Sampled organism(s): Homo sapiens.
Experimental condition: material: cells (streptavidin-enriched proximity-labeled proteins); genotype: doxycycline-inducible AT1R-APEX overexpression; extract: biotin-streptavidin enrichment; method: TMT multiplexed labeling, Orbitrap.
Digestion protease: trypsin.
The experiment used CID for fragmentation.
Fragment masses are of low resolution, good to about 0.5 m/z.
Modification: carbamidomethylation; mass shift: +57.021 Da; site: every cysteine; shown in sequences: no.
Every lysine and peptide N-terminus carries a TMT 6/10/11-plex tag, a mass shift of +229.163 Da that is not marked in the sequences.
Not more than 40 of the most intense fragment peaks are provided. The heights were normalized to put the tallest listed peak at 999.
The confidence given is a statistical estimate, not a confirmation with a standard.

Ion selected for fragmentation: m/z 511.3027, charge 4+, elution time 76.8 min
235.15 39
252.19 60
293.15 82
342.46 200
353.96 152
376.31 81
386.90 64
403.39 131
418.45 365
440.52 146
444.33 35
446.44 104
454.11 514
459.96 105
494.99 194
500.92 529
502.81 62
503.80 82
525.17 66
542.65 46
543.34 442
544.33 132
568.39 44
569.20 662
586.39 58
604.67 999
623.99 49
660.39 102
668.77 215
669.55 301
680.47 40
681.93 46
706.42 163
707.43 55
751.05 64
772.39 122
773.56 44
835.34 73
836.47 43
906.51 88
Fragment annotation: 376.31 [y1 +K]; 772.39 [y4 +PWL]; 386.90 [y4++]; 569.20 [y7++ +LNH]; 604.67 [y8++ +A]; 403.39 [y8+++]; 668.77 [y9++ +E]; 500.92 [y10+++ +Y]; 444.33 [b2 +IT]; 543.34 [b3 +V]; 706.42 [b4 +Y]; 835.34 [b5 +E]; 418.45 [b5++]; 906.51 [b6 +A]; 454.11 [b6++]; 446.44 [y9+++ or y5-H2O++]; 544.33 [b3 isotope]; 707.43 [b4 isotope]; 773.56 [y4 isotope]; 836.47 [b5 isotope]
Assignment: ITVYEALNHPWLK, 99%
PTMs: only the fixed ones; Precursor mass error: +2.5 ppm; Intensity explained: 71%; Bonds covered: 7 of 12; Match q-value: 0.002; Order taken from the database: I1-T2, L7-H9, P10-L12